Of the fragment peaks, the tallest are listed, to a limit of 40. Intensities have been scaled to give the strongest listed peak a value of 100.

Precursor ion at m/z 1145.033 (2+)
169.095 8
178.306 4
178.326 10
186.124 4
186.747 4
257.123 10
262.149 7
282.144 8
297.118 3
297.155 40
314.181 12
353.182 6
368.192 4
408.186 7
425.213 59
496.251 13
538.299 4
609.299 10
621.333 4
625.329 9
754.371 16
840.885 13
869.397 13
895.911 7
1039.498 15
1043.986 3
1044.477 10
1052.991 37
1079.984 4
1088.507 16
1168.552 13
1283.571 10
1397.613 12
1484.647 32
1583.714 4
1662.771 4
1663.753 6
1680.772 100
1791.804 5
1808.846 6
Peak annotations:
m/z 262.15: y2
m/z 425.21: y3
m/z 538.30: y4
m/z 625.33: y5
m/z 754.37: y6
m/z 869.40: y7
m/z 1039.50: y9
m/z 1168.55: y10
m/z 1283.57: y11
m/z 1397.61: y12
m/z 1484.65: y13
m/z 1583.71: y14
m/z 1680.77: y15
m/z 840.89: y15²⁺
m/z 1052.99: y19²⁺
m/z 1088.51: y20²⁺
m/z 282.14: b3
m/z 353.18: b4
m/z 609.30: b6
m/z 408.19: y3-NH3
m/z 1663.75: y15-NH3
m/z 1791.80: y16-NH3
m/z 895.91: y16-H2O²⁺
m/z 1043.99: y19-H2O²⁺
m/z 1044.48: y19-NH3²⁺
m/z 169.10: AP internal
m/z 257.12: QQ internal
m/z 297.16: PAQ internal
m/z 368.19: APAQ internal
m/z 621.33: PAQQPV internal
Peptide call: (+42.01)-AAPAQQPVSNDEGLDESLYSR (very high)
Modifications: acetylation on the N-terminus | Calculated monoisotopic mass: 2288.0557 Da | Intensity explained: 88% | Bond coverage: 17 of 20 | Protein: Ubiquitin-activating enzyme E1 1 (FGENESH: predicted gene_2.686, A0A0K3CEN8) | Location: 2-22 | Protein's organism: Rhodotorula toruloides | Neutral mass: 2288.051 Da

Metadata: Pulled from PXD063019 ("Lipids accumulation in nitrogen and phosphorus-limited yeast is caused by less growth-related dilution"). Species in the dataset: Yarrowia lipolytica and Rhodotorula toruloides. Experimental condition: strain: IFO0880; material: cells; method: label-free data-dependent acquisition, Orbitrap Fusion Lumos. The digest was prepared with trypsin. The spectra were recorded with HCD fragmentation.